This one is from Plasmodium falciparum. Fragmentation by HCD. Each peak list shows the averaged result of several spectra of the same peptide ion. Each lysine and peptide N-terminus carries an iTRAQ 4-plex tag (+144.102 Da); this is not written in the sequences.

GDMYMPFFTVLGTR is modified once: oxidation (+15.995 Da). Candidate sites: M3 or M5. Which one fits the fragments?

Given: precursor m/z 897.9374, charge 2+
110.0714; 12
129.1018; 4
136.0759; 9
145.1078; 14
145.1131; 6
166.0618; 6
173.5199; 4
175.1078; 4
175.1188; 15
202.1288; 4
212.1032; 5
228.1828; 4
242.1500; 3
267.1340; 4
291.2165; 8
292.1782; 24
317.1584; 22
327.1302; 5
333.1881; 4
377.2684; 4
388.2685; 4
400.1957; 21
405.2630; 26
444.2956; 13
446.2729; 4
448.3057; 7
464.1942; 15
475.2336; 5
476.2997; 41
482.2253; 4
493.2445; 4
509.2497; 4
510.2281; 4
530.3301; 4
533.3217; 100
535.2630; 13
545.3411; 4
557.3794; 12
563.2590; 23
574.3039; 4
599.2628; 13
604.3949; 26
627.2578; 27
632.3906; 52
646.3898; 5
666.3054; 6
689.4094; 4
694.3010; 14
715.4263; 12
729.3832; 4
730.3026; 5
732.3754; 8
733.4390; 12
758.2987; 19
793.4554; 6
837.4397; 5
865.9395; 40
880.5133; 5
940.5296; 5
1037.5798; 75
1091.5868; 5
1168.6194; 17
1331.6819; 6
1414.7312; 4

The modification resides on M3; written in full, GDM(+15.99)YMPFFTVLGTR. b3 at 464.1942, b4 at 627.2578 and y10 at 1168.6194 will fit M3 but will not fit M5.

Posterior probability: 99%
Fragment annotation: 175.1188 y1, 333.1881 y3, 446.2729 y4, 545.3411 y5, 646.3898 y6, 793.4554 y7, 940.5296 y8, 1037.5798 y9, 1168.6194 y10, 1331.6819 y11, 202.1288 b1, 317.1584 b2, 464.1942 b3, 627.2578 b4, 758.2987 b5, 1414.7312 y12-CH4SO, 400.1957 b3-CH4SO, 563.2590 b4-CH4SO, 694.3010 b5-CH4SO, 599.2628 a4, 730.3026 a5, 865.9395 p-CH4SO++, 493.2445 int. PFFT, 136.0759 Imm-Y, 145.1078 tag ion